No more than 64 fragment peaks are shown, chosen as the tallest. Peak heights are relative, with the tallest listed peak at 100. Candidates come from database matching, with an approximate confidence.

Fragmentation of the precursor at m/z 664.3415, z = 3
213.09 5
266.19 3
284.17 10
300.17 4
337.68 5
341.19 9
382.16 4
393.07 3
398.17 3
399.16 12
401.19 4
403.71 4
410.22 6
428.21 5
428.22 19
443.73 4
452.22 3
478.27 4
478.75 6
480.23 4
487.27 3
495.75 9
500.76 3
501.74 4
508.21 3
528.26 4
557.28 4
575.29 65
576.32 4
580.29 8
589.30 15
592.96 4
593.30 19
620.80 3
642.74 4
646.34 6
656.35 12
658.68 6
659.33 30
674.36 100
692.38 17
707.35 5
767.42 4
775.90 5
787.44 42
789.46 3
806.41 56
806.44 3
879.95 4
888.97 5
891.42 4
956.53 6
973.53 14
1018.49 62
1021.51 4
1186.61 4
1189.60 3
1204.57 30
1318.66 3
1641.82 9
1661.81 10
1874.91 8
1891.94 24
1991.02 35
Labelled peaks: {"y2": 284.17, "y3": 341.19, "y4": 428.22, "y5": 575.29, "y6": 674.36, "y6^2": 337.68, "y7": 787.44, "y8": 973.53, "y8^2": 487.27, "y10^2": 593.30, "y15^2": 888.97, "y16": 1891.94, "b6": 692.38, "b7": 806.41, "b7^2": 403.71, "b9": 1018.49, "b10": 1204.57, "b11^2": 659.33, "y4-H2O": 410.22, "y5-H2O": 557.28, "y6-H2O": 656.35, "y8-H2O^2": 478.27, "y8-NH3^2": 478.75, "y15-H2O^2": 879.95, "y16-NH3": 1874.91, "b8-NH3^2": 443.73, "precursor": 1991.02, "internal PDW": 399.16}
Proposed sequence: VDVQHLNPDWLVFSGHK
Confidence in the match: near certain, 99%
Mods: none; Formula: C92H135N25O25; Calculated monoisotopic mass: 1990.0061 Da; Cleavages seen: 11 of 16; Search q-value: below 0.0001; Taxon: Flavobacterium johnsoniae; Precursor neutral mass: 1990.003 Da; Residues whose order the peaks leave open: V3-L6, P8-D9, H16-K17

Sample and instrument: This one is from Flavobacterium johnsoniae. The protease used was trypsin. The spectra were recorded on timsTOF Pro.